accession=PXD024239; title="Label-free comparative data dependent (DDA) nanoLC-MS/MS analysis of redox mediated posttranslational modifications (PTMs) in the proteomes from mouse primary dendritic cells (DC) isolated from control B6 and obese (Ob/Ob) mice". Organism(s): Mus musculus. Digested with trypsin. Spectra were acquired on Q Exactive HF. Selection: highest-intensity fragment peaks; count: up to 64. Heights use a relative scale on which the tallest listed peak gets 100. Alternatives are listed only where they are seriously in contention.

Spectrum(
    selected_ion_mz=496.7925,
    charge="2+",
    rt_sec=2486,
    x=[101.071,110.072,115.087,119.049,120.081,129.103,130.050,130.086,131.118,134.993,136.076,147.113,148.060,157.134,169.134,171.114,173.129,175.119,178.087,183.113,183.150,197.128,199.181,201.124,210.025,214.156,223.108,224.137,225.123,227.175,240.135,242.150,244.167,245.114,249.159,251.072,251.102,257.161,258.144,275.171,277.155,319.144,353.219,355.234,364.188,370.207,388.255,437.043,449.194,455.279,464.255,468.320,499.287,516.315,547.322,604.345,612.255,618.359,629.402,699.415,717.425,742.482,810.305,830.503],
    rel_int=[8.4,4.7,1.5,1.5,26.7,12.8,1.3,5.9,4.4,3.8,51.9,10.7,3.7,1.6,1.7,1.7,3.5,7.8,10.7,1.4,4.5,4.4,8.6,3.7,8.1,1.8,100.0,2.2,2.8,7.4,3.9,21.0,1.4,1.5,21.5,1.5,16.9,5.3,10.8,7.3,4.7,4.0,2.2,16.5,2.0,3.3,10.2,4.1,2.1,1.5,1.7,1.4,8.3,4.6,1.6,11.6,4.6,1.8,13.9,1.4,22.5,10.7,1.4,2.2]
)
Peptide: SYLLQLQK 0.99
Formula: C46H77N11O13 | Theoretical neutral mass: 991.5702 Da | Precursor mass error: +0.2 ppm | Intensity explained: 68% | Precursor neutral mass: 991.570 Da | Specificity: one end was not made by the enzyme | Order taken from the database: S1-Y2
Interpreted peaks:
m/z 101.07: imm(Q)
m/z 129.10: y1-H2O
m/z 130.09: y1-NH3
m/z 136.08: imm(Y)
m/z 147.11: y1
m/z 199.18: internal LL-CO
m/z 214.16: internal LQ-CO
m/z 223.11: a2
m/z 227.18: internal LL
m/z 242.15: internal LQ
m/z 249.16: internal YL-CO
m/z 251.10: b2
m/z 257.16: y2-H2O
m/z 258.14: y2-NH3
m/z 275.17: y2
m/z 277.16: internal YL
m/z 355.23: internal LLQ
m/z 364.19: b3
m/z 370.21: internal QLQ
m/z 388.26: y3
m/z 468.32: internal LLQL
m/z 499.29: y4-NH3
m/z 516.32: y4
m/z 629.40: y5
m/z 742.48: y6